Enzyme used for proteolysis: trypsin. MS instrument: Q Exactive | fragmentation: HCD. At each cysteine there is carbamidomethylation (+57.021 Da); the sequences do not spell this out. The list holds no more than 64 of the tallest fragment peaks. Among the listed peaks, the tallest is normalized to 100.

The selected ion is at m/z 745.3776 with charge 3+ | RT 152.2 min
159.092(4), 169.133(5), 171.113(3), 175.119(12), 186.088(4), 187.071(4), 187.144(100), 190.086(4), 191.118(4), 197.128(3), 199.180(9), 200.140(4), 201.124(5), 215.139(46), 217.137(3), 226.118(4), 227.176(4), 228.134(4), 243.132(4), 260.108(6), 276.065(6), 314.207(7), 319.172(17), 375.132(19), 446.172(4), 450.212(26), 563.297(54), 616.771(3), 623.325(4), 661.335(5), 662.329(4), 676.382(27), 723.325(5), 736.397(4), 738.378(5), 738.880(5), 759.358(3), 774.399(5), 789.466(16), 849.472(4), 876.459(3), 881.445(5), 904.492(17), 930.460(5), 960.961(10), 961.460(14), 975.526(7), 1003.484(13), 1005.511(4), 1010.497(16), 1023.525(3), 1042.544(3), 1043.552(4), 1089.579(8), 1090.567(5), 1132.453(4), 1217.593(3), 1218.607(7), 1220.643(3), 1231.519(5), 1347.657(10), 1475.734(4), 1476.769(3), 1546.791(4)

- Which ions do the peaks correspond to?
  y1 175.119 | y3 319.172 | y4 450.212 | y5 563.297 | y6 676.382 | y7 789.466 | y8 904.492 | y9 975.526 | y10 1089.579 | y11 1218.607 | y12 1347.657 | y13++ 738.378 | y14 1546.791 | y17++ 960.961 | y18++ 1010.497 | b2 215.139 | b3 314.207 | b13++ 723.325 | b2-H2O 197.128 | a2 187.144 | VA internal 171.113 | NA internal 186.088 | AD internal 187.071 | LI-CO internal 199.180 | AK internal 200.140 | LI internal 227.176 | VC internal 260.108 | CD internal 276.065 | VCD internal 375.132 | CDVA internal 446.172 | y13++ 13C 738.880 | y17++ 13C 961.460

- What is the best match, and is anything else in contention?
  TIVCDVAKEENADLIIMGSR
How sure: 0.99

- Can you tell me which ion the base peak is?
  m/z 187.144, ion a2, the first 2 residues (TI), charge 1+, minus CO.

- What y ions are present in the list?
  y1, y3, y4, y5, y6, y7, y8, y9, y10, y11, y12, y13, y14, y17 and y18.